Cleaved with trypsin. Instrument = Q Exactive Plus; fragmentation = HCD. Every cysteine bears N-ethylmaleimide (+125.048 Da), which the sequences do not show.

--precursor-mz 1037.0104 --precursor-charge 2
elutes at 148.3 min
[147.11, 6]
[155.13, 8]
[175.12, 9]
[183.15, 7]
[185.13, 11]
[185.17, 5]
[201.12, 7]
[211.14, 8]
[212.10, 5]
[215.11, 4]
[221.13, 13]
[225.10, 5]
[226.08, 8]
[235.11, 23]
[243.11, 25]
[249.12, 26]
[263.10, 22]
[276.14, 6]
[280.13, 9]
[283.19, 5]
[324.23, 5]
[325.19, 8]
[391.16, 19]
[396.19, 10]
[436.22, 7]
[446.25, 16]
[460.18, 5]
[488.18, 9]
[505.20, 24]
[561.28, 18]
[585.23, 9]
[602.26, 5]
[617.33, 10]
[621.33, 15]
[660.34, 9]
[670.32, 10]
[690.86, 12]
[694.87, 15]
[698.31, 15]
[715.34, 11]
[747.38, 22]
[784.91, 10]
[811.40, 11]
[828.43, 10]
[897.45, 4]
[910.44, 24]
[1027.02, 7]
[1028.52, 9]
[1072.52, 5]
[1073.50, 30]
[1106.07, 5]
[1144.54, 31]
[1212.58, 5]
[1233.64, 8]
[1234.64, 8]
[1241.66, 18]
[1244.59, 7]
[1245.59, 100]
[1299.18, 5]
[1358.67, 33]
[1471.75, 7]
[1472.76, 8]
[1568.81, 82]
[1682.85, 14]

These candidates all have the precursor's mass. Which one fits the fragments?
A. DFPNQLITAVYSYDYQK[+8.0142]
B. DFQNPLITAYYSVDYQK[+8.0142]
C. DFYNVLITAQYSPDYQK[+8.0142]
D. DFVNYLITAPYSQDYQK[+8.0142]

DFQNPLITAYYSVDYQK[+8.0142], choice B. Matched fragment ions of the b and y series: 13 for A, 21 for B, 5 for C and 5 for D.

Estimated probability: 99%
What each peak is: 155.13 = y1, 183.15 = int(PL-CO), 211.14 = int(PL), 212.10 = int(NP), 215.11 = int(QN-CO), 235.11 = a2, 243.11 = int(QN), 263.10 = b2, 276.14 = int(FQ), 283.19 = y2, 324.23 = int(PLI), 325.19 = int(NPL), 391.16 = b3, 446.25 = y3, 488.18 = b4-NH3, 505.20 = b4, 561.28 = y4, 585.23 = b5-NH3, 602.26 = b5, 660.34 = y5, 698.31 = b6-NH3, 715.34 = b6, 747.38 = y6, 784.91 = y13++, 811.40 = b7-NH3, 828.43 = b7, 910.44 = y7, 1073.50 = y8, 1144.54 = y9, 1245.59 = y10, 1358.67 = y11, 1471.75 = y12, 1472.76 = y12 iso1, 1568.81 = y13, 1682.85 = y14